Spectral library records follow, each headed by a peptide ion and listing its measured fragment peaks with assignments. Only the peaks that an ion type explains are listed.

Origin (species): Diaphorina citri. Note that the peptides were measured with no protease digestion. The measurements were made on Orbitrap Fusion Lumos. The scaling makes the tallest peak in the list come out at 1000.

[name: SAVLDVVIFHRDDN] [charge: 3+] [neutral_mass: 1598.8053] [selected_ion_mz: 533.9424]
M/Z|rel. int.|Ion
120.081|238|immonium F
131.081|1000|a2
159.076|672|b2
185.164|365|int VL-28
187.108|152|int DV-28
213.159|184|int VL
215.102|206|int DV
229.118|140|int LD
258.144|327|b3
314.171|249|int DVV
328.186|644|int VLD
427.254|374|int VLDV
458.717|140|y7^2+
508.251|226|y8^2+
519.216|150|y4
557.785|211|y9^2+
615.299|470|y10^2+
656.273|343|y5
671.840|548|y11^2+
721.376|291|y12^2+
786.312|139|y6-17
803.343|647|y6
899.399|147|y7-17
916.426|534|y7
1015.497|283|y8
Assignment confidence: 99%